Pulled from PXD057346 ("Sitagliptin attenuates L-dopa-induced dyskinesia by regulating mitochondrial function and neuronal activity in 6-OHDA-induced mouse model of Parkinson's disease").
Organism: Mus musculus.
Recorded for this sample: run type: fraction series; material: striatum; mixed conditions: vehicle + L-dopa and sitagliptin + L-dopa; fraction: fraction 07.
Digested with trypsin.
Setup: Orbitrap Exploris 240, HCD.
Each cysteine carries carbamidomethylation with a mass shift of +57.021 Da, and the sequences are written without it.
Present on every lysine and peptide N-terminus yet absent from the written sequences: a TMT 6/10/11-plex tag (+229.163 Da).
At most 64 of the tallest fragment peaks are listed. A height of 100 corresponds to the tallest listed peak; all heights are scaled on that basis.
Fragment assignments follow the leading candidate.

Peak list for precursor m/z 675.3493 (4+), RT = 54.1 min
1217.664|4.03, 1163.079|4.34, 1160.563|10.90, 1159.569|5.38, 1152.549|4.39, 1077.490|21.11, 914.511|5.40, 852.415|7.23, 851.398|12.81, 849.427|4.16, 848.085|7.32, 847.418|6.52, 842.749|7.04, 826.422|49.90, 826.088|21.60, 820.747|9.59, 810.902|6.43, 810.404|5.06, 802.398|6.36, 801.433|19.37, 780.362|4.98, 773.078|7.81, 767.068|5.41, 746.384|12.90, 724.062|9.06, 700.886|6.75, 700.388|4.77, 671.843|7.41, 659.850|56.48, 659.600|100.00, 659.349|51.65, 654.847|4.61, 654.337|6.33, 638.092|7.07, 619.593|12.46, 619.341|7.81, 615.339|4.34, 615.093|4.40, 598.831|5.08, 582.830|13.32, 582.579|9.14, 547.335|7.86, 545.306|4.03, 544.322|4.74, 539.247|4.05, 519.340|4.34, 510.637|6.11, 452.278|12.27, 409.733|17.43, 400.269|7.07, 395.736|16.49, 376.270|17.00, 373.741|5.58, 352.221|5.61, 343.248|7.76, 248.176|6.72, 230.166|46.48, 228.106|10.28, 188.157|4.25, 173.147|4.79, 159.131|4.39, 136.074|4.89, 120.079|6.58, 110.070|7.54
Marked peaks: 120.079 [immonium F] | 230.166 [whole tag] | 343.248 [b_1] | 352.221 [b_4 2+] | 400.269 [b_2] | 409.733 [b_5 2+] | 519.340 [a_3] | 539.247 [y_7 2+] | 547.335 [b_3] | 659.349 [p-CH4SO 4+] | 659.600 [p-CH4SO 4+ isotope] | 659.850 [p-CH4SO 4+ 2nd isotope] | 746.384 [y_9 2+] | 780.362 [y_4] | 801.433 [b_5-NH3] | 802.398 [y_10-NH3 2+] | 810.902 [y_10 2+] | 851.398 [y_5] | 914.511 [b_6-NH3] | 1077.490 [y_7]
Best candidate: LGFRDLM(ox)EGKPEAKDEC, firm, 99%
Precursor mass error: -14.6 ppm | Bonds covered: 10 of 16 | Measured neutral mass: 2697.368 Da | Residues whose order the peaks leave open: L6-M7, G9-K10, P11-E12, K14-C17